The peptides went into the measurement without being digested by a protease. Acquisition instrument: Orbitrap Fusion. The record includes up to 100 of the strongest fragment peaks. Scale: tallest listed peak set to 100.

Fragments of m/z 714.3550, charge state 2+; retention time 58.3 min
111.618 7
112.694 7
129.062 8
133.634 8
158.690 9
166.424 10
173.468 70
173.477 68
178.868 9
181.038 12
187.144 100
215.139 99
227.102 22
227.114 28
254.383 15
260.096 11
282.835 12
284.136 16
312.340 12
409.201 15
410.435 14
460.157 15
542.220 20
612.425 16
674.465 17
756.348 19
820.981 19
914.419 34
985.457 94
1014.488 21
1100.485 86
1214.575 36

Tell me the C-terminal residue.
Residue: alanine (A).

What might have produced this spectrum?
TLLDASATLEEGHA, 0.99

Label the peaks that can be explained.
a(2) 187.144
b(2) 215.139
y(2) 227.114
y(3) 284.136
y(5) 542.220
y(7) 756.348
y(9) 914.419
y(10) 985.457
y(11) 1100.485

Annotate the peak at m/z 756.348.
For m/z 756.348, the assignment is y(7): the last 7 residues (TLEEGHA), charge 1+.